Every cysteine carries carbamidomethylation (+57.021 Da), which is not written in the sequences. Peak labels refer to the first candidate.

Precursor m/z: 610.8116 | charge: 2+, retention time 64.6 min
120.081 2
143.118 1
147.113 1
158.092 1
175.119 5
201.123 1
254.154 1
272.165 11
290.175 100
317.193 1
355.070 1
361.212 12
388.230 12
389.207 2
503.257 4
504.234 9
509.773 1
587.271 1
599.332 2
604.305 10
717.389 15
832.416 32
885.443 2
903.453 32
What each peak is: 120.081 is immonium F; 143.118 is a1; 158.092 is y1-NH3; 175.119 is y1; 317.193 is y3; 388.230 is y4; 503.257 is y5; 604.305 is y6; 717.389 is y7; 832.416 is y8; 885.443 is y9-H2O; 903.453 is y9
ID: [+42.0106]-KFADLTDAAAR - 90%
Mods: acetylation on the N-terminus
Theoretical neutral mass: 1219.6197 Da
Precursor neutral mass: 1219.609 Da
Residues whose order the peaks leave open: K1-F2

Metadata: Sample organism: Homo sapiens. Experimental condition: clinical group: histologically normal; time: adult; material: spinal cord; extract: basic reversed-phase peptide fractionation; method: basic reversed-phase fractionation, LTQ Orbitrap Elite; fraction: 07. Spectra were acquired by HCD fragmentation.